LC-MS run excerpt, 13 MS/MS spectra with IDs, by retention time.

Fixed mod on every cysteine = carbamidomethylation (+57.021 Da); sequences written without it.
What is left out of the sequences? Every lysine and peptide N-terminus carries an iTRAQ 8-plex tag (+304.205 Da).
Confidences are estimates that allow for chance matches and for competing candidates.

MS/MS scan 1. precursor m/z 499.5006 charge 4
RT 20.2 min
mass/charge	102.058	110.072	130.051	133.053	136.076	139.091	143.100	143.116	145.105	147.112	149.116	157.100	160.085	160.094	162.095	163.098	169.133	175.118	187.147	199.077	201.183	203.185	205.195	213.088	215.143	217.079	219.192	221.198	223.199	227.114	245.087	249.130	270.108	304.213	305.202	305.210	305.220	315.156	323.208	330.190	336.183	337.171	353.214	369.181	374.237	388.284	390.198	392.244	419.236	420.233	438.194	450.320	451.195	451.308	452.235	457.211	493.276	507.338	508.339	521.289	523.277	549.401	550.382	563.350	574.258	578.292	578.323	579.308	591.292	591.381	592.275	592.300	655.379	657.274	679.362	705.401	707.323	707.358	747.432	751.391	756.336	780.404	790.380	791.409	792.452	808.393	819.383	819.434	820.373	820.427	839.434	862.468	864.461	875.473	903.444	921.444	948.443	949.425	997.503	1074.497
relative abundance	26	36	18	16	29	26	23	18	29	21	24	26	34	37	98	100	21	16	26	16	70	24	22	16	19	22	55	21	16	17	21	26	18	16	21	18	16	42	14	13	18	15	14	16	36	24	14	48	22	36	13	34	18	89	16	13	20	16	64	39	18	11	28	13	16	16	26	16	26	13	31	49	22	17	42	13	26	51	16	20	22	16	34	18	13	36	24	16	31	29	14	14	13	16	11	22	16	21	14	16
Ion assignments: 392.244 -> b1; 508.339 -> y2; 521.289 -> b2; 591.381 -> y3-CH4SO; 655.379 -> y3; 679.362 -> a4; 707.358 -> b4; 780.404 -> a5; 790.380 -> b5-H2O; 792.452 -> y5-CH4SO; 808.393 -> b5; 839.434 -> y5-NH3
Proposed sequence: SEGETIMSSNM(+15.99)GK
Assignment confidence: 0.85
Other possibilities: SEGETIM(+15.99)SSNMGK - 0.05
The peaks do not settle the modification site.
Chemical formula: C67[13C]14H139N21[15N]2O30S2
Matched intensity: 15%

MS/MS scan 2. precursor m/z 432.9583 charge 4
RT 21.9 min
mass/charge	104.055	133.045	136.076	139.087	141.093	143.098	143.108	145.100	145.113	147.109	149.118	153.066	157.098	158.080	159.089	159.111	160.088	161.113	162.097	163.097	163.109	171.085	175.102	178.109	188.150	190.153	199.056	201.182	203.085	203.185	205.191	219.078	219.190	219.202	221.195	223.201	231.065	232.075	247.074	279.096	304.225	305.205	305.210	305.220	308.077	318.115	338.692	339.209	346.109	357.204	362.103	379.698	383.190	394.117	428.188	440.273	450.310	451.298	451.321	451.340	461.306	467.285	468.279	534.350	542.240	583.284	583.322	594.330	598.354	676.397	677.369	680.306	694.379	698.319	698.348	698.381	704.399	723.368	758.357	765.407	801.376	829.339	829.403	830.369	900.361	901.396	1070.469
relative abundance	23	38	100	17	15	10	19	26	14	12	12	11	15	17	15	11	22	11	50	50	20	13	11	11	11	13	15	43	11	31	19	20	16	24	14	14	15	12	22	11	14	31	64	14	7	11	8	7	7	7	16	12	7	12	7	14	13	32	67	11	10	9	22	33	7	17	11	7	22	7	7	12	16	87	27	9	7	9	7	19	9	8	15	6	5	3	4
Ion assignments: 104.055 -> imm. M; 133.045 -> imm. C(cam); 136.076 -> imm. Y; 318.115 -> internal DMA; 362.103 -> internal DDM; 379.698 -> y3^2; 451.321 -> y1; 468.279 -> b1; 598.354 -> y2
Proposed sequence: YDDMAACM(+15.99)K
Assignment confidence: 0.98
Chemical formula: C58[13C]14H117N17[15N]2O23S3
Matched intensity: 20%

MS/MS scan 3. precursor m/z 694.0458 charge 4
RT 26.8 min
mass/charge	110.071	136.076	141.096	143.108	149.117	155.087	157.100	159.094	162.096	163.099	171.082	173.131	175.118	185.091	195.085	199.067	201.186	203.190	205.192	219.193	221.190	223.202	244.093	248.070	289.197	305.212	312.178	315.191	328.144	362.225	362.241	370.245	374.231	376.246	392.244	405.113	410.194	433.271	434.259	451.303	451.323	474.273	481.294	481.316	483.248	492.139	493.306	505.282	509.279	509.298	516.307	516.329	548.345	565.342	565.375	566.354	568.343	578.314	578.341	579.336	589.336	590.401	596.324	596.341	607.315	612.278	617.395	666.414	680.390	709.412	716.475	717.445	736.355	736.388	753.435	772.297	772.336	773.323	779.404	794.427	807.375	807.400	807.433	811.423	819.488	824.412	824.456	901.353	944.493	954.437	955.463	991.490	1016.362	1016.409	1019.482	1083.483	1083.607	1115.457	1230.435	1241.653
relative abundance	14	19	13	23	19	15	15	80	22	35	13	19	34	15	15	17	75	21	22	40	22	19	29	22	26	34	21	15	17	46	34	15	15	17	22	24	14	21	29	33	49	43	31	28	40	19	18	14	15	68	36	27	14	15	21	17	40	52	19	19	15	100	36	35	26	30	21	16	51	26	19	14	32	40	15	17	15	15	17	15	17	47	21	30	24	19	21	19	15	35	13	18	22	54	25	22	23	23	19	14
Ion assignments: 110.071 -> imm. H; 175.118 -> y1; 305.212 -> intact tag; 312.178 -> y2; 362.241 -> b1; 481.316 -> a2; 483.248 -> y4; 509.298 -> b2; 568.343 -> a3; 578.314 -> b3-H2O; 596.341 -> b3; 612.278 -> y5; 709.412 -> b4; 824.456 -> b5; 901.353 -> y7; 1115.457 -> y9
Proposed sequence: GFSLDQSGASCEDVDECEGNHR
Assignment confidence: 0.99
Chemical formula: C103[13C]7H169N34[15N]O45S2
Matched intensity: 20%

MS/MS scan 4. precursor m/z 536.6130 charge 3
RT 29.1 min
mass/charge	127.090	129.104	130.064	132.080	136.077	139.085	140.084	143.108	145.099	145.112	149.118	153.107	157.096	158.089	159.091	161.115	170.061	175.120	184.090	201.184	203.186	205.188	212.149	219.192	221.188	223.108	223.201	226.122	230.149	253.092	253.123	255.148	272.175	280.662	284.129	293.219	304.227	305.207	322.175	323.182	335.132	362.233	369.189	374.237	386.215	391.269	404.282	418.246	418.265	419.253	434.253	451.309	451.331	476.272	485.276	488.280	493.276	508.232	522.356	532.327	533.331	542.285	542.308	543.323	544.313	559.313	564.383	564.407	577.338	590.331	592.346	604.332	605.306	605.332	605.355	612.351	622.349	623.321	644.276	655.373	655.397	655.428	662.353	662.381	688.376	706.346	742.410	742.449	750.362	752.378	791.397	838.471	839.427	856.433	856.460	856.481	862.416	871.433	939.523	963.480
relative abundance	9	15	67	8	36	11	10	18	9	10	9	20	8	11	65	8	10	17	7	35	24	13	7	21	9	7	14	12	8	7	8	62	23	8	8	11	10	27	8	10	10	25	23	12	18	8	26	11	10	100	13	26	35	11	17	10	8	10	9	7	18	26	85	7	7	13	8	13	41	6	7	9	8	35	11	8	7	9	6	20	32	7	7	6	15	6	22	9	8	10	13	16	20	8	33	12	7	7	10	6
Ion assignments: 159.091 -> imm. W; 175.120 -> y1; 255.148 -> y2-NH3; 272.175 -> y2; 369.189 -> y3-NH3; 386.215 -> y3; 419.253 -> b1; 485.276 -> y4; 542.308 -> y5; 577.338 -> a2; 605.332 -> b2; 655.397 -> y6; 688.376 -> b3-CH4SO; 742.410 -> y7; 752.378 -> b3; 839.427 -> y8-NH3; 856.460 -> y8
Proposed sequence: NWM(+15.99)NSLGVNPR
Assignment confidence: 0.99
Chemical formula: C62[13C]7H110N21[15N]O20S
Matched intensity: 37%

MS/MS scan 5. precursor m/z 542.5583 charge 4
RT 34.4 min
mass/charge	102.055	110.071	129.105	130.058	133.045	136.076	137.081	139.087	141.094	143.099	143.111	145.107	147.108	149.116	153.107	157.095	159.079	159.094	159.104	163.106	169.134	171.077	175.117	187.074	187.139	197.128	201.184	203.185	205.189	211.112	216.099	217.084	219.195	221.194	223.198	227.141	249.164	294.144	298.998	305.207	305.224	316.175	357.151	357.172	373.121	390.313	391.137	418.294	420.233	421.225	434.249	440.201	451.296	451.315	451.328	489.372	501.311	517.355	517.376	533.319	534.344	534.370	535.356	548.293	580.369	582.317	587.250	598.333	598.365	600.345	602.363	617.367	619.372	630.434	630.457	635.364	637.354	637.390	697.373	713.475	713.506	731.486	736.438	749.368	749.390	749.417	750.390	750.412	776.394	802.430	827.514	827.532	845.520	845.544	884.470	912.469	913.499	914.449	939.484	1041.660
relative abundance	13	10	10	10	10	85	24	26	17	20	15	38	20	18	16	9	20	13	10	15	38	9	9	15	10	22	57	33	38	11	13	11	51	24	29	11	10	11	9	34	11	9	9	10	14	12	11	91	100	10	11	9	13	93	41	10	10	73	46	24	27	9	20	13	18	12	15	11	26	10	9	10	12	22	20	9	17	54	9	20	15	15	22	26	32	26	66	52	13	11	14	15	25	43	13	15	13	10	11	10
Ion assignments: 102.055 -> imm. E; 418.294 -> b1; 451.315 -> y1; 489.372 -> a2; 517.355 -> b2; 580.369 -> y2; 587.250 -> internal PVCTE; 619.372 -> y3-H2O; 630.457 -> b3; 637.390 -> y3; 713.475 -> b4-H2O; 731.486 -> b4; 736.438 -> y4; 827.532 -> b5-H2O; 845.544 -> b5; 1041.660 -> b7
Proposed sequence: IVLTNPVCTEVGEK
Assignment confidence: 0.99
Chemical formula: C81[13C]14H163N23[15N]2O29S
Matched intensity: 23%

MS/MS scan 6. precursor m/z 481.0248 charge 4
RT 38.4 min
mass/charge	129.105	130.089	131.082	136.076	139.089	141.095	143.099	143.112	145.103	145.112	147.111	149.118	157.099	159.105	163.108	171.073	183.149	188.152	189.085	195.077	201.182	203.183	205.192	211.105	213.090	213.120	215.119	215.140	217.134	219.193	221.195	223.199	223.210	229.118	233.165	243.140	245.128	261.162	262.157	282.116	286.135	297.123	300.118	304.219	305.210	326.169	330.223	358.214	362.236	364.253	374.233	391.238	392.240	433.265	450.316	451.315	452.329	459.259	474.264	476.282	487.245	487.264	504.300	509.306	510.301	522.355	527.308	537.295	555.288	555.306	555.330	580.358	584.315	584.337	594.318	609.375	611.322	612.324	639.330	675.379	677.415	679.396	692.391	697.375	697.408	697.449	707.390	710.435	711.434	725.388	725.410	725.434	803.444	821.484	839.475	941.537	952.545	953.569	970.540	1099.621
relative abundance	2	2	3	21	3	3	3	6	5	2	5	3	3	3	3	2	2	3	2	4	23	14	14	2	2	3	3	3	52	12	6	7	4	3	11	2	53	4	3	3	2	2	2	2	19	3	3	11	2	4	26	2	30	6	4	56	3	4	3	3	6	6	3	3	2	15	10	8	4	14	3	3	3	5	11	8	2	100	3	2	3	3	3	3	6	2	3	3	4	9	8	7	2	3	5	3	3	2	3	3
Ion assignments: 136.076 -> imm. Y; 305.210 -> intact tag; 364.253 -> a1; 392.240 -> b1; 451.315 -> y1; 522.355 -> y2; 527.308 -> a2; 537.295 -> b2-H2O; 555.306 -> b2; 584.337 -> a3; 594.318 -> b3-H2O; 609.375 -> y3; 612.324 -> b3; 675.379 -> y10-NH3^2; 707.390 -> b4-H2O; 710.435 -> y4; 725.410 -> b4; 839.475 -> y5; 952.545 -> y6; 1099.621 -> y7
Proposed sequence: SYGIPFIETSAK
Assignment confidence: 0.99
Chemical formula: C75[13C]14H141N19[15N]2O25
Matched intensity: 42%

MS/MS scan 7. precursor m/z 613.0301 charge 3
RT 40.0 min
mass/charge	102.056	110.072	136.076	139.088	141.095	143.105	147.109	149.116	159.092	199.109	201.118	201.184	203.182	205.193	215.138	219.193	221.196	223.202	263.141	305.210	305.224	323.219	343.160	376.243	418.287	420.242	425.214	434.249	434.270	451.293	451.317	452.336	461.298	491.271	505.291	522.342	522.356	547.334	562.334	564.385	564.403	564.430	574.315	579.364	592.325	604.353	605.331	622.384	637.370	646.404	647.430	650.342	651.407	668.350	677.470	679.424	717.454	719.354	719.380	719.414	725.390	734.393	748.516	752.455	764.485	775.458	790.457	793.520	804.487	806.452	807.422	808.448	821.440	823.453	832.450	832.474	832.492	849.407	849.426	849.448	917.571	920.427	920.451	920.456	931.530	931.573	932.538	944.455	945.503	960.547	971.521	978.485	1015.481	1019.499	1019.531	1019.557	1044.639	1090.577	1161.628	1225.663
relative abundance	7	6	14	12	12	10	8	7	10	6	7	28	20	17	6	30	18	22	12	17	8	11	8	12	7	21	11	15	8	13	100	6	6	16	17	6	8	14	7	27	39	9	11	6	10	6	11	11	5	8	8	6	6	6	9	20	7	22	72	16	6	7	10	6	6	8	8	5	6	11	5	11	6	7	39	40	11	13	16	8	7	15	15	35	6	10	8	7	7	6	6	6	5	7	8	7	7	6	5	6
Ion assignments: 305.210 -> intact tag; 343.160 -> internal VQD; 376.243 -> b1; 451.317 -> y1; 505.291 -> b2; 564.403 -> y2; 604.353 -> b3; 679.424 -> y3; 719.380 -> b4; 790.457 -> y4-NH3; 832.474 -> b5; 931.530 -> b6
Proposed sequence: AEVDLVVQDLK
Assignment confidence: 0.99
Chemical formula: C68[13C]14H141N19[15N]2O25
Matched intensity: 27%

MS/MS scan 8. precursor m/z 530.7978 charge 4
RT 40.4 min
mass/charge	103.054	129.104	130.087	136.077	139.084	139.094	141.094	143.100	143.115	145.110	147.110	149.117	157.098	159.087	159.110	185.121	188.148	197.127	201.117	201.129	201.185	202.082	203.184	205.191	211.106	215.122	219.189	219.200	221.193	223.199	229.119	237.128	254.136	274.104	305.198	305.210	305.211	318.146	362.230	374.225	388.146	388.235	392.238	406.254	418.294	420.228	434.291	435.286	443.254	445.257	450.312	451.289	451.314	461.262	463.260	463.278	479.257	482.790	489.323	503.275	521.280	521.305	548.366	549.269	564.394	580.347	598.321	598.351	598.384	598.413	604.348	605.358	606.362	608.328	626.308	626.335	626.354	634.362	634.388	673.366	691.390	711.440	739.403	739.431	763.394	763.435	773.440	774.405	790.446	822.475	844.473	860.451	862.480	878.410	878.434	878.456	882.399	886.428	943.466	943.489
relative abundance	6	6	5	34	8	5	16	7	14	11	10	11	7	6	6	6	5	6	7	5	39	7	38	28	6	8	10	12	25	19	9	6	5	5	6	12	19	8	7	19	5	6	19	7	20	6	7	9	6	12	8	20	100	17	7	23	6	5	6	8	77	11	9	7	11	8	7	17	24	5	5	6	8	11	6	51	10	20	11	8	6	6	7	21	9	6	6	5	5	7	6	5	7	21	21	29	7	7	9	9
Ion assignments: 136.077 -> imm. Y; 274.104 -> internal SAD; 305.211 -> intact tag; 318.146 -> internal LM(+15.99)G; 388.146 -> internal NSAD; 392.238 -> b1; 434.291 -> y1-NH3; 435.286 -> a2; 451.314 -> y1; 463.278 -> b2; 564.394 -> y2; 580.347 -> y8-H2O^2; 598.351 -> a3; 608.328 -> b3-H2O; 626.354 -> b3; 691.390 -> y10^2; 739.403 -> y11-NH3^2; 739.431 -> b4; 943.489 -> b6
Proposed sequence: SAYLM(+15.99)GLNSADLLK
Assignment confidence: 0.99
Chemical formula: C80[13C]14H158N22[15N]2O28S
Matched intensity: 26%

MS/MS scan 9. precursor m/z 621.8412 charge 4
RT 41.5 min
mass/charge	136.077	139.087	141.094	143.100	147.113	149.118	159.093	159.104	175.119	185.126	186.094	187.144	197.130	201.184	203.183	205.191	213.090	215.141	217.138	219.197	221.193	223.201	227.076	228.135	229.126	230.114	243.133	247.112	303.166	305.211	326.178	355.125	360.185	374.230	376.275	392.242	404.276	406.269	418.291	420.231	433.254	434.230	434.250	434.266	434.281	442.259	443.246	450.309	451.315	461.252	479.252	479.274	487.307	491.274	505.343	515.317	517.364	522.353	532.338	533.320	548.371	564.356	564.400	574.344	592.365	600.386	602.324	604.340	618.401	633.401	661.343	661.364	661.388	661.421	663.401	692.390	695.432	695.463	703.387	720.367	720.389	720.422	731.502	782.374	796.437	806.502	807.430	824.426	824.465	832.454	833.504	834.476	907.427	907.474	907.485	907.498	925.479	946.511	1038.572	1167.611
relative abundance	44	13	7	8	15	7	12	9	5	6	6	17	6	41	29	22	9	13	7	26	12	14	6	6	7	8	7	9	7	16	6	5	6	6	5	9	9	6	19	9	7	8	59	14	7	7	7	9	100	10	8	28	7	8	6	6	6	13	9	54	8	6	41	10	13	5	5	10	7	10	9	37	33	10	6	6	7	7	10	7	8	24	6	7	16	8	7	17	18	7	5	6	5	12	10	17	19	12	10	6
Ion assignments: 230.114 -> internal TGA; 305.211 -> intact tag; 392.242 -> b1; 451.315 -> y1; 479.274 -> b2; 564.356 -> a3; 564.400 -> y2; 574.344 -> b3-H2O; 592.365 -> b3; 703.387 -> b4-NH3; 720.422 -> b4; 806.502 -> y4; 833.504 -> b5
Proposed sequence: SSIQITGALEDQMNQLK
Assignment confidence: 0.99
Chemical formula: C92[13C]14H182N28[15N]2O35S
Matched intensity: 21%

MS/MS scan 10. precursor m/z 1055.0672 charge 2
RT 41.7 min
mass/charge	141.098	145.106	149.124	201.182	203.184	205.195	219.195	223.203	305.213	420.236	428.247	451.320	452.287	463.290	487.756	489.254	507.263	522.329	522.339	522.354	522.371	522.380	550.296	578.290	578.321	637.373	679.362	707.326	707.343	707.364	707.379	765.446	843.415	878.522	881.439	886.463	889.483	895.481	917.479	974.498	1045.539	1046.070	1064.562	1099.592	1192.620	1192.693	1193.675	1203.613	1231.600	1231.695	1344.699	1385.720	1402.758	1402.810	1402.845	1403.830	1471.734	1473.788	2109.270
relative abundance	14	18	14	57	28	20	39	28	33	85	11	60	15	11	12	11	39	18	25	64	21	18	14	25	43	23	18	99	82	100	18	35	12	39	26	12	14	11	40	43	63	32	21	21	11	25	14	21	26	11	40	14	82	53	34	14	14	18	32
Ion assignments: 305.213 -> intact tag; 420.236 -> b1; 451.320 -> y1; 489.254 -> b2-H2O; 507.263 -> b2; 522.354 -> y2; 637.373 -> y3; 707.343 -> b4; 765.446 -> y4; 878.522 -> y5; 889.483 -> a6; 917.479 -> b6; 974.498 -> b7; 1045.539 -> b8; 1046.070 -> precursor-H2O^2; 1231.600 -> b9; 1344.699 -> b10; 1402.810 -> y10
Proposed sequence: DSAEPLGAWLQDAK
Assignment confidence: 0.99
Chemical formula: C80[13C]14H149N23[15N]2O29
Matched intensity: 43%

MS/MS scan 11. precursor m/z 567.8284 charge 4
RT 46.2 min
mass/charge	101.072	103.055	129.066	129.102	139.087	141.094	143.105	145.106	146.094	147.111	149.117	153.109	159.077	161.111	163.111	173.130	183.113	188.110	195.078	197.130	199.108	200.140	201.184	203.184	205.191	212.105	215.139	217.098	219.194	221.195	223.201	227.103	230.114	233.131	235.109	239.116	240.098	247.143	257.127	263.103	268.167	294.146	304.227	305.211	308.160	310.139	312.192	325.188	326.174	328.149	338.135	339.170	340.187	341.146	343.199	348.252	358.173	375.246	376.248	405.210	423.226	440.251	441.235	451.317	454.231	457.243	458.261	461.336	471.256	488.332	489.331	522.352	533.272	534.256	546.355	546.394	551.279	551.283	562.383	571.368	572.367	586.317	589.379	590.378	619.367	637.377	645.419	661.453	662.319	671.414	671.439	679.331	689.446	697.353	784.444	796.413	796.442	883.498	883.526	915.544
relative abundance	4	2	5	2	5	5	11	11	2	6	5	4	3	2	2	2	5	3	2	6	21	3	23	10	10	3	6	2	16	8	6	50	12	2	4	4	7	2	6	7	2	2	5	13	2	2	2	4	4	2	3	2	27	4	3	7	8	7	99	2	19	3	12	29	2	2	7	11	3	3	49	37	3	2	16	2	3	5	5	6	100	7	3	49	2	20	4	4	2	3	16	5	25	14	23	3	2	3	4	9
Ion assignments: 101.072 -> imm. Q; 197.130 -> internal VP; 199.108 -> internal PE-CO; 215.139 -> internal LT; 227.103 -> internal PE; 230.114 -> internal TQ; 247.143 -> internal VF; 263.103 -> internal FD; 305.211 -> intact tag; 340.187 -> internal PEL; 348.252 -> a1; 376.248 -> b1; 441.235 -> internal PELT; 451.317 -> y1; 461.336 -> a2; 471.256 -> internal LTQQ; 489.331 -> b2; 522.352 -> y2; 562.383 -> a3; 572.367 -> b3-H2O; 590.378 -> b3; 619.367 -> y3-H2O; 637.377 -> y3; 661.453 -> a4; 671.439 -> b4-H2O; 689.446 -> b4; 697.353 -> internal PELTQQ; 784.444 -> y4; 915.544 -> b6
Proposed sequence: ALTVPELTQQVFDAK
Assignment confidence: 0.99
Chemical formula: C89[13C]14H170N24[15N]2O30
Matched intensity: 66%

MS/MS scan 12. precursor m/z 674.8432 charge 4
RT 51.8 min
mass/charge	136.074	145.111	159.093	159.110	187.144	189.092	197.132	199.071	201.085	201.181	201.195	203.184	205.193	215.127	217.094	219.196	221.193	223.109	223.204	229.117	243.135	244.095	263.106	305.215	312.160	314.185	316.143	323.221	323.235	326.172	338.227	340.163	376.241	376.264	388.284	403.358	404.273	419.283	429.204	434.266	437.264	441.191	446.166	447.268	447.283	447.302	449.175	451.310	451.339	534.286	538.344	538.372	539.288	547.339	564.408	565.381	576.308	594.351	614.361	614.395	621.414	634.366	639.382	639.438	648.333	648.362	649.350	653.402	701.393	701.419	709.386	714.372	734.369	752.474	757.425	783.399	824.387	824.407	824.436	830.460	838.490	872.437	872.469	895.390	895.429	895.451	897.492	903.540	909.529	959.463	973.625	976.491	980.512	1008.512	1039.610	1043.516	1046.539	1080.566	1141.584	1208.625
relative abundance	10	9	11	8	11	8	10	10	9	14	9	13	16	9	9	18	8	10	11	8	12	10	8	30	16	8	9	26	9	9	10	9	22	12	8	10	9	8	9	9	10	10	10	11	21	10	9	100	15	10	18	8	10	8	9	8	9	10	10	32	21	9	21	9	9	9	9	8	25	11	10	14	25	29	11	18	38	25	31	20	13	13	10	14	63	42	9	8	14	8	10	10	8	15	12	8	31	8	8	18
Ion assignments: 136.074 -> imm. Y; 305.215 -> intact tag; 447.283 -> b2; 451.310 -> y1; 594.351 -> b3; 614.395 -> y2; 701.419 -> y3; 709.386 -> b4; 824.407 -> b5; 830.460 -> y4; 895.451 -> b6; 1008.512 -> b7; 1043.516 -> y16-NH3^2; 1046.539 -> y6; 1141.584 -> y7-H2O; 1208.625 -> b9
Proposed sequence: AAFDDAIAELDTLSEESYK
Assignment confidence: 0.99
Chemical formula: C105[13C]14H186N26[15N]2O42
Matched intensity: 27%

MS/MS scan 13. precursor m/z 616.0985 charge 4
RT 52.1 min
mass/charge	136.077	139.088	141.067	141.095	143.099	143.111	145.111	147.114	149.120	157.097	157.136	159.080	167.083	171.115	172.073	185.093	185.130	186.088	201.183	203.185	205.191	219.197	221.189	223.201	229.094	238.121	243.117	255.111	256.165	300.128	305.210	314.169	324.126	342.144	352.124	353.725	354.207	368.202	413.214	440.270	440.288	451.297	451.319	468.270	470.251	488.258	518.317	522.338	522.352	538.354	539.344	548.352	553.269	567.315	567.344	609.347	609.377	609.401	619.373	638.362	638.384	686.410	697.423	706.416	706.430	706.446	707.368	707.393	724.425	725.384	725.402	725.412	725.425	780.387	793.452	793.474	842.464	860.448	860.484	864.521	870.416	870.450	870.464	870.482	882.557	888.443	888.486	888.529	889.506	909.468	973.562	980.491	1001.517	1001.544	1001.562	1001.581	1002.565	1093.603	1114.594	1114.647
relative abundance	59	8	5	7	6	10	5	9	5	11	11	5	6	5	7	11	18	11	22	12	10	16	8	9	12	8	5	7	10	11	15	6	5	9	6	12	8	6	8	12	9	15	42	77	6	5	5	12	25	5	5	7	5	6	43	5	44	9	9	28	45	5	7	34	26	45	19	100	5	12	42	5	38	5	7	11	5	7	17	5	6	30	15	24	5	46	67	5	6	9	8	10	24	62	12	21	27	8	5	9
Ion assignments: 136.077 -> imm. Y; 157.097 -> internal SP-CO; 167.083 -> internal SP-H2O; 171.115 -> internal VA; 172.073 -> internal GN; 185.093 -> internal SP; 185.130 -> internal LA; 186.088 -> internal NA; 229.094 -> internal GGN; 256.165 -> internal LAA; 305.210 -> intact tag; 353.725 -> y4^2; 440.288 -> a1; 451.319 -> y1; 468.270 -> b1; 522.352 -> y2; 539.344 -> a2; 567.344 -> b2; 609.377 -> y3; 638.384 -> b3; 697.423 -> a4; 706.446 -> y4; 707.393 -> b4-H2O; 725.412 -> b4; 793.474 -> y5; 860.484 -> y15-NH3^2; 864.521 -> y6; 870.464 -> b5-H2O; 888.486 -> b5; 973.562 -> a6; 1001.562 -> b6; 1114.647 -> b7
Proposed sequence: YVASYLLAALGGNASPSAK
Assignment confidence: 0.99
Chemical formula: C98[13C]14H181N27[15N]2O32
Matched intensity: 48%

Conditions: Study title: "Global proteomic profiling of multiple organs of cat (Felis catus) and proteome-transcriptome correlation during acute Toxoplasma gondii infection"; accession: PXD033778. Source organism: Felis catus. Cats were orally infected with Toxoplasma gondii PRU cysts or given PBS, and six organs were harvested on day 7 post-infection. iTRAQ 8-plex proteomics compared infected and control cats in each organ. Proteolysis was carried out with trypsin. These spectra were measured on TripleTOF 5600.